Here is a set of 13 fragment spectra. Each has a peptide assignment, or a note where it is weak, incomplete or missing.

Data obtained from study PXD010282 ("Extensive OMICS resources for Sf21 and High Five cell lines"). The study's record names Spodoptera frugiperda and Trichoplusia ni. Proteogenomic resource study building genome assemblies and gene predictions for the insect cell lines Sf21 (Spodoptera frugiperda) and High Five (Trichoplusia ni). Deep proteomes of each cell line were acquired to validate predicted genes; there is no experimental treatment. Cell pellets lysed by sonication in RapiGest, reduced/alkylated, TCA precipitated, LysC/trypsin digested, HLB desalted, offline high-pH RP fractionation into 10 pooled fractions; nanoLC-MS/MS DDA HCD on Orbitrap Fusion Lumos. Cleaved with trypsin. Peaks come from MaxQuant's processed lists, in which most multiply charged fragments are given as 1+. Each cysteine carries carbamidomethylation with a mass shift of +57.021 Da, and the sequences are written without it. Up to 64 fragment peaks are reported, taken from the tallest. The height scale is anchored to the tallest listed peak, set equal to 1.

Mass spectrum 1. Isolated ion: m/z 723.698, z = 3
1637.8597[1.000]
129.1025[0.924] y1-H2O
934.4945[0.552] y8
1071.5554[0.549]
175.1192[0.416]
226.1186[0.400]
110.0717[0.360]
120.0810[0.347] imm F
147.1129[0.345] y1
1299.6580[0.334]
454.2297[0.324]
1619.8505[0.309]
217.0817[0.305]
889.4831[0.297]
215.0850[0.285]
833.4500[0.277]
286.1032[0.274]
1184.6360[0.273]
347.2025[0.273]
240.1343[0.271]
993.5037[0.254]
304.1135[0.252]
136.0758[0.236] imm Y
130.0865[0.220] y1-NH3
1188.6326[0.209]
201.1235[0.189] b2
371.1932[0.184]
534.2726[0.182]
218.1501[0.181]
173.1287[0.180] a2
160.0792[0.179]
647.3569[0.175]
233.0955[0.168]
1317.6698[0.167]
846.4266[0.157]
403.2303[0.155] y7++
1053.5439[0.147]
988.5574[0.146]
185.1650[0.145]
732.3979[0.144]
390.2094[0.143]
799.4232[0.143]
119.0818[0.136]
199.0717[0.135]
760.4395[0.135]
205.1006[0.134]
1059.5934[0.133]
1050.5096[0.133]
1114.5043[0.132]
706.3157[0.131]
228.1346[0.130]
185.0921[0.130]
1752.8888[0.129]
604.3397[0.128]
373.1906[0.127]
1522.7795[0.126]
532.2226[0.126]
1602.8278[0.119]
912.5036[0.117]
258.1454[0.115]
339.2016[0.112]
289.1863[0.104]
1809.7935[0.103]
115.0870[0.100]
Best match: SLSYVNLQTNDEDIVFSPK, probability 0.60; or PSTTTEKTTTSEKPTTTTEK, probability 0.15
Different peptides fit this precursor.
Precursor neutral mass: 2168.072 Da

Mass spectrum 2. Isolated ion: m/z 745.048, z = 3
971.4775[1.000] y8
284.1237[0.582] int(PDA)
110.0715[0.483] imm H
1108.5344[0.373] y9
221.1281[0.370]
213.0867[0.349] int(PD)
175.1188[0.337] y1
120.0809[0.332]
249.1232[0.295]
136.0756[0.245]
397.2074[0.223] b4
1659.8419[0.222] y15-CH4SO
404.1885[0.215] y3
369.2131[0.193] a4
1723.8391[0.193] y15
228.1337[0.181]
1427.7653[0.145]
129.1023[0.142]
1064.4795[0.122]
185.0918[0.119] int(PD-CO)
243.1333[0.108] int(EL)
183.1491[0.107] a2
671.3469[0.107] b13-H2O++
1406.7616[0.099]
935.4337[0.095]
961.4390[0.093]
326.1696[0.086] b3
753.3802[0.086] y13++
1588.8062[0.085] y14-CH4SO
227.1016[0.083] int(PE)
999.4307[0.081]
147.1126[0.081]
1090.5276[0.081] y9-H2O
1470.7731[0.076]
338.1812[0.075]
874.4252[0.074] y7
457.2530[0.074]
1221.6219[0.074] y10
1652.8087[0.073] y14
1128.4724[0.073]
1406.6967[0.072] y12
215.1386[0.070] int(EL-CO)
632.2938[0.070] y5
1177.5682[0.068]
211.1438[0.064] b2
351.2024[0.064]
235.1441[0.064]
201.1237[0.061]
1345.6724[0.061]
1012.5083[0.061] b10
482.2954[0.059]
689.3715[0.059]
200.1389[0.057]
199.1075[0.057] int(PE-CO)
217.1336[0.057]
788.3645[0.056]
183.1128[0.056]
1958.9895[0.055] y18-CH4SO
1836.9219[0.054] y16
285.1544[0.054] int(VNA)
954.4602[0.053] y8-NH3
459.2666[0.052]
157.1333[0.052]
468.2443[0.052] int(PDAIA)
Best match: IPDAIAM[Oxidation]VNALHPELLDNDR, probability 0.99
Calculated monoisotopic mass: 2232.1209 Da; Precursor neutral mass: 2232.122 Da

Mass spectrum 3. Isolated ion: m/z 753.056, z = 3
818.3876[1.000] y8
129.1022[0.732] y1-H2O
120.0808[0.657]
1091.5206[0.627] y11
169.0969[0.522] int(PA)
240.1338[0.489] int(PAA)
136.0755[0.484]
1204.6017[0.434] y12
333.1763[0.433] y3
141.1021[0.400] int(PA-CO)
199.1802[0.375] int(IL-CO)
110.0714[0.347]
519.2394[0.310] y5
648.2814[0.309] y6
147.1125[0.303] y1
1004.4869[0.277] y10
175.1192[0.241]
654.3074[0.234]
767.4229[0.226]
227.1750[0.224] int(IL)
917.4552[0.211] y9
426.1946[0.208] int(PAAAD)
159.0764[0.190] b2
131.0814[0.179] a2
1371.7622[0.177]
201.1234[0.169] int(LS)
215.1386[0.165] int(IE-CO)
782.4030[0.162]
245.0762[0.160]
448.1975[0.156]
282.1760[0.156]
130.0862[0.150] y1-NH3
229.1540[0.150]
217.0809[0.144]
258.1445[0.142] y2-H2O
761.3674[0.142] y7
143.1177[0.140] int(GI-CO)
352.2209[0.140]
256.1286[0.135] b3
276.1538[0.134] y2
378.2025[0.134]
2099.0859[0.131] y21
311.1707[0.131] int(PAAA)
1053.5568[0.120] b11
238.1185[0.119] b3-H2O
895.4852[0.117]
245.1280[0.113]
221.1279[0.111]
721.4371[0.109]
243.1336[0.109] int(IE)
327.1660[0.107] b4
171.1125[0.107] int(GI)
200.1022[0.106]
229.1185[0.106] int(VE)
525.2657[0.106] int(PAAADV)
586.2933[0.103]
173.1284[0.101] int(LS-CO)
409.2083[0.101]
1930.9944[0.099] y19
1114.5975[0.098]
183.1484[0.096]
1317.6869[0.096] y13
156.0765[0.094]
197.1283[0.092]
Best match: ASPAAADVEKILSSVGIEADGEK, probability 0.99
Calculated monoisotopic mass: 2256.1485 Da; Protein: Large ribosomal subunit protein P2 (LOC118274965, Q8WQJ0); Precursor neutral mass: 2256.146 Da

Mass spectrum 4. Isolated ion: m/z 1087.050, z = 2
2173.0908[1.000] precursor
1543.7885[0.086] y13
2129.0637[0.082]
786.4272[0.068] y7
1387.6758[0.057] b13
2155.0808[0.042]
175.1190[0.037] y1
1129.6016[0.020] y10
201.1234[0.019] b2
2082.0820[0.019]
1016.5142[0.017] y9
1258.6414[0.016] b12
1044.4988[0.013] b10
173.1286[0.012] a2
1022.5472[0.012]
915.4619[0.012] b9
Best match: TVVSAGDREEITEPAVCALR, probability 0.90
Calculated monoisotopic mass: 2172.0845 Da; Precursor neutral mass: 2172.085 Da

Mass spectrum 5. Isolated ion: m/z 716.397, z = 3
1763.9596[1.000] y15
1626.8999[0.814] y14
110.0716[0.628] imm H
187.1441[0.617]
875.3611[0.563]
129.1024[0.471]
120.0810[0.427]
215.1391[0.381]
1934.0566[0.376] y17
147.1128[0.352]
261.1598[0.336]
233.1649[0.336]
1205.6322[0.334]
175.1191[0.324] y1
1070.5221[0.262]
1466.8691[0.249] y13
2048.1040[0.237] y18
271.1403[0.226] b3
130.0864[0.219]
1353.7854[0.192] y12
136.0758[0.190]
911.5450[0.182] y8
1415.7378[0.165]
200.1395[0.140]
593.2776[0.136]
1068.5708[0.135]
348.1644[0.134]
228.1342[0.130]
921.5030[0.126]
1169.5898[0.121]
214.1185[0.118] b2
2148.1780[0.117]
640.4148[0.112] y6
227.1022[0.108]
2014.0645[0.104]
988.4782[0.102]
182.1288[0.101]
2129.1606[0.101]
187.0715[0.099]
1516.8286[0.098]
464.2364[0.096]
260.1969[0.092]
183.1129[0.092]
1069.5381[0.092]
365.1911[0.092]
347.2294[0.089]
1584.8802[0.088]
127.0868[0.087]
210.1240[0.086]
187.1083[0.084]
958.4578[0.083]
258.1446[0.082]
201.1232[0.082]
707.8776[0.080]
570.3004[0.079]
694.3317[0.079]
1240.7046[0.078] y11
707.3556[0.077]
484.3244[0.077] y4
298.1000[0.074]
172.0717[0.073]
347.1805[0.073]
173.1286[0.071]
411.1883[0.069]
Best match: VNGLHCILITDRDGVPLVR, probability 0.99
Calculated monoisotopic mass: 2146.1681 Da; Precursor neutral mass: 2146.169 Da

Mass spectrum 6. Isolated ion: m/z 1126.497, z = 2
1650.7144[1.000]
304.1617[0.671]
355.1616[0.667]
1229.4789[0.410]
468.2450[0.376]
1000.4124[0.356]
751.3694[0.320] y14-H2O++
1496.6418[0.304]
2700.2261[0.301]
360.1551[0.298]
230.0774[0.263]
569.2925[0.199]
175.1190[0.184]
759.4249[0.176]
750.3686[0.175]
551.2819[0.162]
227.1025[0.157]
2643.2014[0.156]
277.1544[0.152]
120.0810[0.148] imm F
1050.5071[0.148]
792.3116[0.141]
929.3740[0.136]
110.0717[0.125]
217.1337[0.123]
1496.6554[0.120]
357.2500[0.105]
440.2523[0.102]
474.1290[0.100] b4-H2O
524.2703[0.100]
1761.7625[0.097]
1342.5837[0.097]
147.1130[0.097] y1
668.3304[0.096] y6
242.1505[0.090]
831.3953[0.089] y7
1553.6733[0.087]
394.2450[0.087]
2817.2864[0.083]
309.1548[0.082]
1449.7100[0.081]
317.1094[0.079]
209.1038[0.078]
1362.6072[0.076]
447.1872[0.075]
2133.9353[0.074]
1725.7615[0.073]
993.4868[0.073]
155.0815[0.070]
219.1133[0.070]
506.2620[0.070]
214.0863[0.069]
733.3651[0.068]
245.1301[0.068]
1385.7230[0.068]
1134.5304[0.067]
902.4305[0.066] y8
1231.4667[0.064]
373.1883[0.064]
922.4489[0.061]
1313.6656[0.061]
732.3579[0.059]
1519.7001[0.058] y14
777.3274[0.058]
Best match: ESCDIQGVTCVTAYAFDSTK, probability 0.90
Calculated monoisotopic mass: 2250.9773 Da; Precursor neutral mass: 2250.979 Da

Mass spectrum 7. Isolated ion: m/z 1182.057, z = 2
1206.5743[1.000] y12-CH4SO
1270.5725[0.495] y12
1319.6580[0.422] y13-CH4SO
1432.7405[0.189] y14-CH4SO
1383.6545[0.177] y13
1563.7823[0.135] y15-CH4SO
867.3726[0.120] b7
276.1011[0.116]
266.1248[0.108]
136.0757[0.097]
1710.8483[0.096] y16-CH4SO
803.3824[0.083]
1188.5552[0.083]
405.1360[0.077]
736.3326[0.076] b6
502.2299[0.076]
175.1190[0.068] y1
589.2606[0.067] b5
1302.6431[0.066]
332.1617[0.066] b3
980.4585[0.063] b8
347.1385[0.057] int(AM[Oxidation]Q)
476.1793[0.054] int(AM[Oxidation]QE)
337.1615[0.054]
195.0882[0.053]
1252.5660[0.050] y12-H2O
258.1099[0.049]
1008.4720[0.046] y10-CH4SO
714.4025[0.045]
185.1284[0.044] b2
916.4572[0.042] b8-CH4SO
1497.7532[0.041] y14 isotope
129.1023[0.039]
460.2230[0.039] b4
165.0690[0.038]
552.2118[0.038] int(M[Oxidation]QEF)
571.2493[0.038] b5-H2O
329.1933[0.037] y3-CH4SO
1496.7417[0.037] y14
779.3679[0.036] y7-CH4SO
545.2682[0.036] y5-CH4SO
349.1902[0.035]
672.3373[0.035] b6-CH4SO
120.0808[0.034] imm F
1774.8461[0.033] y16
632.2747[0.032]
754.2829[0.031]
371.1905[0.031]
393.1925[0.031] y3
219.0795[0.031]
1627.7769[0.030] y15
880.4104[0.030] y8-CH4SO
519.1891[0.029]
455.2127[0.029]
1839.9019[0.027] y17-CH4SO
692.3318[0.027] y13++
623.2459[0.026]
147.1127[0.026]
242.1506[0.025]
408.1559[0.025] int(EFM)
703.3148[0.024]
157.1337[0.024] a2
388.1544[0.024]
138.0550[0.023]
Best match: LAM[Oxidation]QEFMILPTGATSFSEAM[Oxidation]R, probability 0.99
Calculated monoisotopic mass: 2362.1007 Da; Precursor neutral mass: 2362.099 Da

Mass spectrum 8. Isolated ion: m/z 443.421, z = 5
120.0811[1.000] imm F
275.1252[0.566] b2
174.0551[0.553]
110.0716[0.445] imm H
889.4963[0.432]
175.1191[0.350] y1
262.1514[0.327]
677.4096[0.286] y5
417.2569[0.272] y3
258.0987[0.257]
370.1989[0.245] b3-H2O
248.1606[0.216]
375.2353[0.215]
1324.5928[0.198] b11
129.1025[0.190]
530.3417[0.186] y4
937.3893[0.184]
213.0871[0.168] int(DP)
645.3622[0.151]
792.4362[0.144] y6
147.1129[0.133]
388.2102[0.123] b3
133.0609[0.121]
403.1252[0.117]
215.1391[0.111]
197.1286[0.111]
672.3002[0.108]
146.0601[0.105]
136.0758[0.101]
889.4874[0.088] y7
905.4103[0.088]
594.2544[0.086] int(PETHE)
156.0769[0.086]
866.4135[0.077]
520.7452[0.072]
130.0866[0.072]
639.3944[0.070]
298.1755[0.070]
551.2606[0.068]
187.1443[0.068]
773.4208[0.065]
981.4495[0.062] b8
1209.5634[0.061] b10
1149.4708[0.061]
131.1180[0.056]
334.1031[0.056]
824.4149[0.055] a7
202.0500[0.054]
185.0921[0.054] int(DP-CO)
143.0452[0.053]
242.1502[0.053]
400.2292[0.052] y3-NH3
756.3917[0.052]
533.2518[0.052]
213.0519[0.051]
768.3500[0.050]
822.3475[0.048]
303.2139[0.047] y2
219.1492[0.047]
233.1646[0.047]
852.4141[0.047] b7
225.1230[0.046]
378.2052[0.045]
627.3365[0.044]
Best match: HHIPETHELDDPDFINKR, probability 0.99
Calculated monoisotopic mass: 2212.0661 Da; Protein: Protein unc-45 homolog B (LOC118274680, A0A2H1V0Z9); Precursor neutral mass: 2212.069 Da

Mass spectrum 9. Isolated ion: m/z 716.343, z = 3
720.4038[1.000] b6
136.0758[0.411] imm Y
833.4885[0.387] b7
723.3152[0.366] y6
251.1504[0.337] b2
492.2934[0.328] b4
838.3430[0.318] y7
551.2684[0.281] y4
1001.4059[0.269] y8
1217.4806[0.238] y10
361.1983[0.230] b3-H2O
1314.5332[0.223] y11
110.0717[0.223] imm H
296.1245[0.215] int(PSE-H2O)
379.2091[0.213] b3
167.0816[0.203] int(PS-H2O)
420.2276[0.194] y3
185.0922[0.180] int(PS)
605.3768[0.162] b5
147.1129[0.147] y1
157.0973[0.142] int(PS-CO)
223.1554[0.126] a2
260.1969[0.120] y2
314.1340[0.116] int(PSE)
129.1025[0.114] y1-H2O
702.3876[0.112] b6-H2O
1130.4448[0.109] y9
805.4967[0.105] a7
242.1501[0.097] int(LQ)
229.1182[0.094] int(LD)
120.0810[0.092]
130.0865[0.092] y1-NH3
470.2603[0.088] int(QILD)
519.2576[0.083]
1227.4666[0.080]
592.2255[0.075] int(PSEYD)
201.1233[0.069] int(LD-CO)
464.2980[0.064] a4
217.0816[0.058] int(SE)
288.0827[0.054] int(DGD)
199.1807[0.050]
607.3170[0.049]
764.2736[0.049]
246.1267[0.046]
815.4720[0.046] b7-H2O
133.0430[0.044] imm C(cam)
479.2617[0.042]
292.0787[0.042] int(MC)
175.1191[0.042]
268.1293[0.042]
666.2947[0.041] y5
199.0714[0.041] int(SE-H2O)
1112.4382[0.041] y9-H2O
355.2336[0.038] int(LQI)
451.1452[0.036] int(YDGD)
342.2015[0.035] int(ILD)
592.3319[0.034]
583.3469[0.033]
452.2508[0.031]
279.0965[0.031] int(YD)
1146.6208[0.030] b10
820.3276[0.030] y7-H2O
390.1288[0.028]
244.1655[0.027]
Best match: HLQILDIPSEYDGDMCLK, probability 0.99
Calculated monoisotopic mass: 2146.0075 Da; Precursor neutral mass: 2146.007 Da

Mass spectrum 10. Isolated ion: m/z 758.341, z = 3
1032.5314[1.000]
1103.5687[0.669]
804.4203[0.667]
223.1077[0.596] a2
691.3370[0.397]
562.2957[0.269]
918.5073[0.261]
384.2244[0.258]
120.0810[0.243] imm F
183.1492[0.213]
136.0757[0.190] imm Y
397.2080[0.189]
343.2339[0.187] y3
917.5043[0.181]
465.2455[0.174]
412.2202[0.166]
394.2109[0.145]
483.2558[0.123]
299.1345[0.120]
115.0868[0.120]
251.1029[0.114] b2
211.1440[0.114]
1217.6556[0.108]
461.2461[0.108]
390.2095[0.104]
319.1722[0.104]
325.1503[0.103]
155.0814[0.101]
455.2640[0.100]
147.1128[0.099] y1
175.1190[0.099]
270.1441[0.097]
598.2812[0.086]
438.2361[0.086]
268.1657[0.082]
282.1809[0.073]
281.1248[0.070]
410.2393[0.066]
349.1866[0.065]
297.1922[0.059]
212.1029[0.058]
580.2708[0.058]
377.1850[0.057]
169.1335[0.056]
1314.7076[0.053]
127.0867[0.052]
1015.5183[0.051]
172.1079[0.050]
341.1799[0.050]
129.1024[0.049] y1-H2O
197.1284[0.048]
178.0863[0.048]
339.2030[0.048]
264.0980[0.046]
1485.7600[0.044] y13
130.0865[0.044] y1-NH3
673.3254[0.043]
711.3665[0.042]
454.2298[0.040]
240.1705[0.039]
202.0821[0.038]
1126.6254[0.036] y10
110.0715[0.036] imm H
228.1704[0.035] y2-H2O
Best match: SYFDDCPMMHIEGLAYPVK, probability 0.90
Calculated monoisotopic mass: 2272.0003 Da; Precursor neutral mass: 2272.001 Da

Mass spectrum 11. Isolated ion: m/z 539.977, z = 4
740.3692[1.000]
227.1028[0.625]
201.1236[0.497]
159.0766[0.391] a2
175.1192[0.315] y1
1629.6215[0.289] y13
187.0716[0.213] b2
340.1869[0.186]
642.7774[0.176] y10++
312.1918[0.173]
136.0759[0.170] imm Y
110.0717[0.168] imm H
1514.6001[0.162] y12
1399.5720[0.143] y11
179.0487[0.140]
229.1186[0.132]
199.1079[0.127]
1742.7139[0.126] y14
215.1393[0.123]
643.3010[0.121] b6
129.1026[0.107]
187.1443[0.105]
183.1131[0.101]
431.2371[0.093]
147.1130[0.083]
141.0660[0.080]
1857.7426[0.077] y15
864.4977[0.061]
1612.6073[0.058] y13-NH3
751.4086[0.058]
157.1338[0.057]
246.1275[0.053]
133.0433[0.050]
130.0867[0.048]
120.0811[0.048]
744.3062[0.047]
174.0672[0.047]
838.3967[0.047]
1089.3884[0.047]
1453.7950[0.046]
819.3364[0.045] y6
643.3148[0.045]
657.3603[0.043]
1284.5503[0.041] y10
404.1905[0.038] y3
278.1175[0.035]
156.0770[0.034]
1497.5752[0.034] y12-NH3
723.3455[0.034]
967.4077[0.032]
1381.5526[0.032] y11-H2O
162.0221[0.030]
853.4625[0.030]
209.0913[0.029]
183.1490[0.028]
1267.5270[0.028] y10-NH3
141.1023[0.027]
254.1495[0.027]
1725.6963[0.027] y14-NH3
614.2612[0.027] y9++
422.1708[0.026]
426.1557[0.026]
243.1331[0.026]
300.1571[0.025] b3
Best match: DALDLDDDGHRDYDHNDR, probability 0.99
Calculated monoisotopic mass: 2155.8791 Da; Precursor neutral mass: 2155.879 Da

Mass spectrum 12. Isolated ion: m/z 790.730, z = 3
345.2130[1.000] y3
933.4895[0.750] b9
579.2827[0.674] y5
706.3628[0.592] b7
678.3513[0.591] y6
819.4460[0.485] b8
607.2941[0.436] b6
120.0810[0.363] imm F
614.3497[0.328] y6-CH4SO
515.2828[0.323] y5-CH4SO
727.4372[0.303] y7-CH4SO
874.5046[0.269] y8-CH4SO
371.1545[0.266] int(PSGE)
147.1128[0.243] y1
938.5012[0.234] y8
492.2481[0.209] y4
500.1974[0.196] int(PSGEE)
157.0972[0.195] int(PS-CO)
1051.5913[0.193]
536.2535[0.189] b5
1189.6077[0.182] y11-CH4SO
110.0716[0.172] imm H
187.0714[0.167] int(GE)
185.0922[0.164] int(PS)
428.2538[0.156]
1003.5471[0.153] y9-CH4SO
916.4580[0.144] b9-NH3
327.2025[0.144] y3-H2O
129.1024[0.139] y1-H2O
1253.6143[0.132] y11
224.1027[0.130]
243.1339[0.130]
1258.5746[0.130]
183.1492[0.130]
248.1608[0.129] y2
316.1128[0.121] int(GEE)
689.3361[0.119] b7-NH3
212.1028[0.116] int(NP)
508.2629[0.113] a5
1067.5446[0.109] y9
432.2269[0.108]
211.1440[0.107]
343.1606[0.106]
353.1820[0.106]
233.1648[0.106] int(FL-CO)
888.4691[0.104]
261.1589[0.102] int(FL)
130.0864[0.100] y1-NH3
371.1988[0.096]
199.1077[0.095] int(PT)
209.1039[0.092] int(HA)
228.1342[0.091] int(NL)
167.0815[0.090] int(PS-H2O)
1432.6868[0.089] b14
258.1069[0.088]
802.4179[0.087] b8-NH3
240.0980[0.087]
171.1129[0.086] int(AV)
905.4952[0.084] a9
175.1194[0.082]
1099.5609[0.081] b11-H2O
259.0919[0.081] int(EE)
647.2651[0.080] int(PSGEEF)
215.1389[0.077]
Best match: GNNLHAVINPSGEEFLVSM[Oxidation]PTK, probability 0.99
Calculated monoisotopic mass: 2369.1685 Da; Precursor neutral mass: 2369.168 Da

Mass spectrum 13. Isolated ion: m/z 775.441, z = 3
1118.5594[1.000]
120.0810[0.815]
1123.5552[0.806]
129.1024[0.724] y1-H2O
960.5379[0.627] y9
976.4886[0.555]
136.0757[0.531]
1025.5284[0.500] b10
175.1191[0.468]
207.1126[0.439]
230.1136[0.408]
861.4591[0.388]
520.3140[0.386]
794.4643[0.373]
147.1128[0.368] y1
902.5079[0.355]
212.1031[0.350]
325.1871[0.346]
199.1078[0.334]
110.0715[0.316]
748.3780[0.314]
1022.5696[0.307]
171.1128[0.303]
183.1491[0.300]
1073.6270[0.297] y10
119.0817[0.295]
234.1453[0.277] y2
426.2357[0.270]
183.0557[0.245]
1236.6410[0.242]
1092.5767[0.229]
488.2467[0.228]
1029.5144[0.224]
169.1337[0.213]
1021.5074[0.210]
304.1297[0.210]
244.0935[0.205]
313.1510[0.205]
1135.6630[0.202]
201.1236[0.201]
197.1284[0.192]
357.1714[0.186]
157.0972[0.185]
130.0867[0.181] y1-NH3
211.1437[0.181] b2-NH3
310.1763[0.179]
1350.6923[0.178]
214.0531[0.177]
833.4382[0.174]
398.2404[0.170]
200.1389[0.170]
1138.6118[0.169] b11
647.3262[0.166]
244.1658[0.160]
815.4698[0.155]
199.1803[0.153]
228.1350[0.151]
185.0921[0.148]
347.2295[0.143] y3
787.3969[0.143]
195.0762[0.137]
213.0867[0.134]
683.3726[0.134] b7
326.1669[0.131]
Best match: VKEPSAAVNEILLGNESLLLSK, probability 0.90
Calculated monoisotopic mass: 2323.2999 Da; Precursor neutral mass: 2323.301 Da